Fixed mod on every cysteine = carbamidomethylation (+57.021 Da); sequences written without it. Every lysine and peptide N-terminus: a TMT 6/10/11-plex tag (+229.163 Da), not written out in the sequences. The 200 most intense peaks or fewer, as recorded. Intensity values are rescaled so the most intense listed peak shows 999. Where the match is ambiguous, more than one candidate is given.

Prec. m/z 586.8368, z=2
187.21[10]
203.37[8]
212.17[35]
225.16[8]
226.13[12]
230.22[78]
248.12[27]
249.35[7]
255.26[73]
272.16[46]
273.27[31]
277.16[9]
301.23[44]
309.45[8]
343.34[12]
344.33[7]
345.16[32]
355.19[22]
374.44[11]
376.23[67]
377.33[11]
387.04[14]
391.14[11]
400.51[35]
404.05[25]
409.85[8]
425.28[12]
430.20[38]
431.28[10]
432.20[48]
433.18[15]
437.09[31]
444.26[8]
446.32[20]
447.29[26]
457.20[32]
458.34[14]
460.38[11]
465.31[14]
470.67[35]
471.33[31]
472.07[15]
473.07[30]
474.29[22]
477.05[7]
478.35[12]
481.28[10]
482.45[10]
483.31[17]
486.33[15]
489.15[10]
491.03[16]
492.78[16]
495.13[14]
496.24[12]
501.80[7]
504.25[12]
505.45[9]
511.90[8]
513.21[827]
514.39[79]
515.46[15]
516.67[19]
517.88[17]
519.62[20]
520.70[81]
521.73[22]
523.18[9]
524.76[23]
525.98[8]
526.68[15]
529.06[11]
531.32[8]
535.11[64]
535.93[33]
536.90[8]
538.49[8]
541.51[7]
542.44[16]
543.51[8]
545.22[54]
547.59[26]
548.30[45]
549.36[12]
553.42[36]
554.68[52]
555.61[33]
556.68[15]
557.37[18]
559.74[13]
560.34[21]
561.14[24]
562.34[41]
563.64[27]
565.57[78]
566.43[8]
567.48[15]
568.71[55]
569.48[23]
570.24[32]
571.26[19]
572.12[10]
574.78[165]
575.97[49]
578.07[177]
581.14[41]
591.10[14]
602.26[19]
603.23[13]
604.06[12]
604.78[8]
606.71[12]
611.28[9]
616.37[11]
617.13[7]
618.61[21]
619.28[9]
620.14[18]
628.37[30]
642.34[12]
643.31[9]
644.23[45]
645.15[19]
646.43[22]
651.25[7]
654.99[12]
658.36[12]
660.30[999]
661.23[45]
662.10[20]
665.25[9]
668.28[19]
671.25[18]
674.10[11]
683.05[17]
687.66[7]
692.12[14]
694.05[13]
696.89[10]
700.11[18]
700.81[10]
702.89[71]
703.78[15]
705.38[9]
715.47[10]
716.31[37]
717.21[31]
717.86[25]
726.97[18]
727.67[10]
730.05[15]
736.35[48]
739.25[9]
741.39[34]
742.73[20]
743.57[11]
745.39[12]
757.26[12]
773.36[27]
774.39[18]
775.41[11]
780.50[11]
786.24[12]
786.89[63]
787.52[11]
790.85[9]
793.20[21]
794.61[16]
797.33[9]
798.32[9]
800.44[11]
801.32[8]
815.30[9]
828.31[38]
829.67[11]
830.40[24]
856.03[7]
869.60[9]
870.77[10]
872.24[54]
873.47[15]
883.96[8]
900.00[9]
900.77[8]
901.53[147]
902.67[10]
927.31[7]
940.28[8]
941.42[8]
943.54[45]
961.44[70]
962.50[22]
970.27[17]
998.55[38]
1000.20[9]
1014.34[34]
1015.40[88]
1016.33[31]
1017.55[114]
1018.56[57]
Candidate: AMIDLQPR (confidence 0.99)
Elemental formula: C48[13C]4H90N13[15N]O14S; Calculated monoisotopic mass: 1171.6586 Da; Error: +0.4 ppm; Share of listed intensity explained: 39%; Source protein: Dynein-1-alpha heavy chain (PAPYR_6141, A0ABQ8UIC2); Protein positions: 4492-4499; Taxon: Paratrimastix pyriformis; Order taken from the database: none
Marked peaks: 660.30 b(4); 513.21 y(4); 578.07 prec-H2O++; 901.53 b(6); 514.39 y(4) M+1; 545.22 b(3); 432.20 b(2); 272.16 y(2); 661.23 b(4) M+1; 301.23 b(1); 998.55 b(7); 741.39 y(6); 773.36 b(5); 433.18 b(2) M+1; 902.67 b(6) M+1

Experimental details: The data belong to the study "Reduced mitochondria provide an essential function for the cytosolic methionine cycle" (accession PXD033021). The material is from Paratrimastix pyriformis. Sample conditions: material: cells; tmt channels: differential centrifugation subcellular fractions (LOPIT). The protease used was trypsin. Tandem mass spectra were obtained on Orbitrap Fusion by means of CID fragmentation. Fragments were measured at unit resolution, so match them within 0.5 m/z.